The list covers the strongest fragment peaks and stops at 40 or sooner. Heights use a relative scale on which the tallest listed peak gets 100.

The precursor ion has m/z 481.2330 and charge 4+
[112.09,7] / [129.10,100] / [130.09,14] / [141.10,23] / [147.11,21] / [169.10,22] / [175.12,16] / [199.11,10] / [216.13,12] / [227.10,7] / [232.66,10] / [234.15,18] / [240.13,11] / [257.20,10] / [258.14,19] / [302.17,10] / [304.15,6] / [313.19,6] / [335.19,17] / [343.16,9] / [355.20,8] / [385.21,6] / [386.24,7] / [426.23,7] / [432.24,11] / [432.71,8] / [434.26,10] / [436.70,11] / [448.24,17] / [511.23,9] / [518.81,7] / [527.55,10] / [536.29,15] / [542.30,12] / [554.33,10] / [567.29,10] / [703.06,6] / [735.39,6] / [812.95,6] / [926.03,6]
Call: no peptide assigned
Measured neutral mass: 1920.903 Da

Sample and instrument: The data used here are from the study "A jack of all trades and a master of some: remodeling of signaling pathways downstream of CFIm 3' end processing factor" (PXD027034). The analysed material came from Homo sapiens. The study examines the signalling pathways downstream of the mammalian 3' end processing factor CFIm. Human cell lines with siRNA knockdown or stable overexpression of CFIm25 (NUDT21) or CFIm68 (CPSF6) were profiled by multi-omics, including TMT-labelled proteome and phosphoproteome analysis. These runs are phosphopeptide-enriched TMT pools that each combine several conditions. Sample conditions: material: cultured cells (cell line). Instrument: Q Exactive HF.